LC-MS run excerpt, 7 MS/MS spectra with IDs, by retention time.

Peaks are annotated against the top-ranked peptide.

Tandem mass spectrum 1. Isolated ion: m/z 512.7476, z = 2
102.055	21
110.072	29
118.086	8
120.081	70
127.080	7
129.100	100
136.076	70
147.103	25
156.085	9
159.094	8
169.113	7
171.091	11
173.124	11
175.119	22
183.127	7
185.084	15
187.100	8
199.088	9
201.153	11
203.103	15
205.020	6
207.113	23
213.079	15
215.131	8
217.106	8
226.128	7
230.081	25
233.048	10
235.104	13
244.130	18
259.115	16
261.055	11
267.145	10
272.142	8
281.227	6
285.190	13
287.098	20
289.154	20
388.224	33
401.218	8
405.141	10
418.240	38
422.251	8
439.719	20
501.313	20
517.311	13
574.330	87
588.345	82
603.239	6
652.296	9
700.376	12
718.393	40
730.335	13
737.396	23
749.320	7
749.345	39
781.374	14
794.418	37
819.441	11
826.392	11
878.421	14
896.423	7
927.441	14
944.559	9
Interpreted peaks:
* 175.12 = y1
* 418.24 = y4
* 517.31 = y5
* 574.33 = y6
* 737.40 = y7
* 794.42 = y8
* 230.08 = b2
* 287.10 = b3
* 401.22 = y4-NH3
* 244.13 = int(GVS)
* 136.08 = imm(Y)
Likeliest peptide: DNGYGVSVGR isolated at M+1
Est. probability: 99%
Molecular formula: C42H66N14O16 | Share of listed intensity explained: 28% | Bonds covered: 6 of 9 | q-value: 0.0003 | Residues the ladder does not order: D1-N2, S7-G9

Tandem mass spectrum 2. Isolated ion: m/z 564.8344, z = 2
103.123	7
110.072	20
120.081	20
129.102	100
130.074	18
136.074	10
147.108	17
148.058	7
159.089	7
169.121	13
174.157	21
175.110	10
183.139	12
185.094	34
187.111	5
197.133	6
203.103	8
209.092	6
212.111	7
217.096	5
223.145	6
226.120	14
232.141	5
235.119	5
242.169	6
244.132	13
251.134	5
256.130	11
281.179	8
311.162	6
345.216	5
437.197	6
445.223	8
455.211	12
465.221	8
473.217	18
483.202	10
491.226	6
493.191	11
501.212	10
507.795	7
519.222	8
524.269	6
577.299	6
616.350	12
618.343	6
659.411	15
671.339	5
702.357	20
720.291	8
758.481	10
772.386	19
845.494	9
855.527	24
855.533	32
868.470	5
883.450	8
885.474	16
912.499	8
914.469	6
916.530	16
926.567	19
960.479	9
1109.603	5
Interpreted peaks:
* 659.41 = y6
* 758.48 = y7
* 855.53 = y8
* 926.57 = y9
* 203.10 = b2
* 129.10 = y1-H2O
* 185.09 = b2-H2O
* 256.13 = b3-H2O
* 175.11 = a2
Likeliest peptide: TTAPVNIATLK
Est. probability: 90%
Molecular formula: C50H89N13O16 | Precursor mass error: -0.7 ppm | Share of listed intensity explained: 29% | Bonds covered: 4 of 10 | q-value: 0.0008 | Residues the ladder does not order: N6-K11

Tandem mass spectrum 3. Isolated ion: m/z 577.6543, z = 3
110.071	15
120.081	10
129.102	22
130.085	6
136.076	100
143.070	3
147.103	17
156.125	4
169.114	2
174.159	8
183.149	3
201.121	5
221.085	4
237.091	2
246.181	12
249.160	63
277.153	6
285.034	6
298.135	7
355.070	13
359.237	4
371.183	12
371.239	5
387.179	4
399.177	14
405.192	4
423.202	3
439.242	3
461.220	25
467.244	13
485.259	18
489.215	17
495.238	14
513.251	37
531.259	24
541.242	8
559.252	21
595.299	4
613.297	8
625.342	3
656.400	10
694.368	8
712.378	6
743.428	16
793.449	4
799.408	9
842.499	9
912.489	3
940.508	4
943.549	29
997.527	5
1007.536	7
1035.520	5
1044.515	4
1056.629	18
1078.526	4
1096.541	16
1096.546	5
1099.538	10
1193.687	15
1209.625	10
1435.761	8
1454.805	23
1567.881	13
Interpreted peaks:
* 246.18 = y2
* 656.40 = y6
* 743.43 = y7
* 842.50 = y8
* 943.55 = y9
* 1056.63 = y10
* 1193.69 = y11
* 1454.81 = y14
* 1567.88 = y15
* 277.15 = b2
* 129.10 = y1-H2O
* 130.09 = y1-NH3
* 249.16 = a2
* 201.12 = int(TV)
* 399.18 = int(GGFH)
* 110.07 = imm(H)
* 120.08 = imm(F)
* 136.08 = imm(Y)
Likeliest peptide: YIGGFHLTVSPEAIVK
Est. probability: 99%
Molecular formula: C82H127N19O22 | Precursor mass error: +0.4 ppm | Share of listed intensity explained: 49% | Bonds covered: 9 of 15 | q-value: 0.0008 | Residues the ladder does not order: G3-F5, P11-I14, V15-K16

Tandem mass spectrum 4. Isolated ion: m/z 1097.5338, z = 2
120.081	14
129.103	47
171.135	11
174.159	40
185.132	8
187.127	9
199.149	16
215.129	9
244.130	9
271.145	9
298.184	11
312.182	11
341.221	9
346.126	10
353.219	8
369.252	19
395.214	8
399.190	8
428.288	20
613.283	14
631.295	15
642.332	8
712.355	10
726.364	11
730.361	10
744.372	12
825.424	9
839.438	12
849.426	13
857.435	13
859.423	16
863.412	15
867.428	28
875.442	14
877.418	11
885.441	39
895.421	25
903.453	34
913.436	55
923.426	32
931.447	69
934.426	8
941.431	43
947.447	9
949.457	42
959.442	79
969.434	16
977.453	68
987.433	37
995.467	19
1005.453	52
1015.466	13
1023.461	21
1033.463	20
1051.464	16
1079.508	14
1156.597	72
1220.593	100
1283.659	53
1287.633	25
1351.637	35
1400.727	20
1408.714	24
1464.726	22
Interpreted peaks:
* 923.43 = y9
* 1220.59 = y12
* 1351.64 = y13
* 1464.73 = y14
* 631.30 = b6
* 730.36 = b7
* 859.42 = y9-CH4SO
* 1156.60 = y12-CH4SO
* 1287.63 = y13-CH4SO
* 1400.73 = y14-CH4SO
* 399.19 = b4-H2O
* 613.28 = b6-H2O
* 712.36 = b7-H2O
Likeliest peptide: VTESVDVLMPTVGEITGGSM[Oxidation]R
Est. probability: 85%
Molecular formula: C91H156N24O34S2 | Precursor mass error: -5.8 ppm | Share of listed intensity explained: 24% | Bonds covered: 5 of 20 | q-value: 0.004 | Residues the ladder does not order: V1-D6, P10-V12, G13-R21

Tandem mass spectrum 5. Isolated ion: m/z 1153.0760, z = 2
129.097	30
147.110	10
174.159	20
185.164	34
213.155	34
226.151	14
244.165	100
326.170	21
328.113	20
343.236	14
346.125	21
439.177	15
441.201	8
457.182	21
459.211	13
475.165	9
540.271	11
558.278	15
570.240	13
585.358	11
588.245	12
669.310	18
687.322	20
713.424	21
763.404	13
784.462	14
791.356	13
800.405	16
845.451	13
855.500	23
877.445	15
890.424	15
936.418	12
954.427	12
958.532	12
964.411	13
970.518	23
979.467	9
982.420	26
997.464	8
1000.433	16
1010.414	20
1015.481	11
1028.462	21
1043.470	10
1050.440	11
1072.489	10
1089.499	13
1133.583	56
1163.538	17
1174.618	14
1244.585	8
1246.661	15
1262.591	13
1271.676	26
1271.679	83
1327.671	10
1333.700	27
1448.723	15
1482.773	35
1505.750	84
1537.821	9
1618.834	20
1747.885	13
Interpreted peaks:
* 147.11 = y1
* 244.17 = y2
* 343.24 = y3
* 585.36 = y5
* 713.42 = y7
* 784.46 = y8
* 855.50 = y9
* 970.52 = y10
* 1133.58 = y11
* 1246.66 = y12
* 1333.70 = y13
* 1448.72 = y14
* 1505.75 = y15
* 1618.83 = y16
* 1747.89 = y17
* 558.28 = b5
* 687.32 = b6
* 800.41 = b7
* 540.27 = b5-H2O
* 669.31 = b6-H2O
* 954.43 = b9-H2O
* 185.16 = a2
* 328.11 = int(EN[Deamidated]T-H2O)
* 346.13 = int(EN[Deamidated]T)
* 459.21 = int(LEN[Deamidated]T)
* 475.17 = int(EN[Deamidated]TE)
Likeliest peptide: VLEN[Deamidated]TEIGDSIYDAAGAELVPK
Est. probability: 90%
Molecular formula: C101H161N23O38 | Precursor mass error: +0.1 ppm | Share of listed intensity explained: 49% | Bonds covered: 15 of 21 | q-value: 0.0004 | Residues the ladder does not order: V1-T5, G16-A17, E18-L19

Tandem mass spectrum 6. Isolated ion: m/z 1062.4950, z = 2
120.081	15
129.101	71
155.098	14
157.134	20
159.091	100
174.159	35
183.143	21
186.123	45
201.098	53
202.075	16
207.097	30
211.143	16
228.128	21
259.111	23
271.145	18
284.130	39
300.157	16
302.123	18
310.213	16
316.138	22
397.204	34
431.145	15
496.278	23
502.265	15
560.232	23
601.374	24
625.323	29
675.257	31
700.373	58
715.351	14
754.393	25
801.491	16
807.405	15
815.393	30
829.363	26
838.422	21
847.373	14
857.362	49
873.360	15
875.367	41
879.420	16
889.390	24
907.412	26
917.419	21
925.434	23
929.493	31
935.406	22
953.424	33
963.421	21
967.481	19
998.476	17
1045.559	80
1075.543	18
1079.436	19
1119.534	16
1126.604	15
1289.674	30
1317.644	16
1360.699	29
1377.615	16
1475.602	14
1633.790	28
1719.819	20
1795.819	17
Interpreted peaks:
* 1079.44 = y9
* 601.37 = b5
* 801.49 = b7
* 1045.56 = b9
* 1289.67 = b11
* 1719.82 = b15
* 120.08 = imm(F)
* 159.09 = imm(W)
Likeliest peptide: KYPIVSIEDPFAEDDWEA
Est. probability: 90%
Molecular formula: C98H138N20O33 | Precursor mass error: +0.9 ppm | Share of listed intensity explained: 18% | Bonds covered: 5 of 17 | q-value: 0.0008 | Residues the ladder does not order: K1-V5, S6-I7, E8-D9, P10-F11, A12-D15, W16-A18

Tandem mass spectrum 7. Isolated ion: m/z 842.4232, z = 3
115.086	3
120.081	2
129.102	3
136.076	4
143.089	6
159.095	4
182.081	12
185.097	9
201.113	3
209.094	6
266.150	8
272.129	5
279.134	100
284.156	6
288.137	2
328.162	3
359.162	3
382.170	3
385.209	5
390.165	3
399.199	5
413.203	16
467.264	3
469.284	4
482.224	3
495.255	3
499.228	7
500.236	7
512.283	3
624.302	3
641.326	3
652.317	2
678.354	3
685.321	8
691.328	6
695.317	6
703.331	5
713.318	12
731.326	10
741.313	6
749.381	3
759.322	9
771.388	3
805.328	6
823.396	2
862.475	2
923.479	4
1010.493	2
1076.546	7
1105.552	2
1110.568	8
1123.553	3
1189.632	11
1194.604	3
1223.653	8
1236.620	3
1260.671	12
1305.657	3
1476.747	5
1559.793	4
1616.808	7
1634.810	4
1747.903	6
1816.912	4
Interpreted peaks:
* 182.08 = y1
* 279.13 = y2
* 691.33 = y6
* 771.39 = y22 3+
* 328.16 = b4
* 399.20 = b5
* 512.28 = b6
* 641.33 = b7
* 1076.55 = b11
* 1189.63 = b12
* 1260.67 = b13
* 1476.75 = b15
* 1634.81 = b17
* 1747.90 = b18
* 390.17 = y3-H2O
* 382.17 = b5-NH3
* 495.26 = b6-NH3
* 624.30 = b7-NH3
* 1559.79 = b16-H2O
* 1616.81 = b17-H2O
* 1816.91 = b19-H2O
* 115.09 = a2
* 385.21 = int(ALEA)
* 413.20 = int(PSVE)
* 136.08 = imm(Y)
Likeliest peptide: AAANALEAINHIASETGLSPSVEPY
Est. probability: 99%
Molecular formula: C110H173N29O39 | Precursor mass error: +1.3 ppm | Share of listed intensity explained: 55% | Bonds covered: 14 of 24 | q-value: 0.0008 | Residues the ladder does not order: A8-H11, S14-E15, T16-G17, P20-E23

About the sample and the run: The proteins underwent trypsin digestion.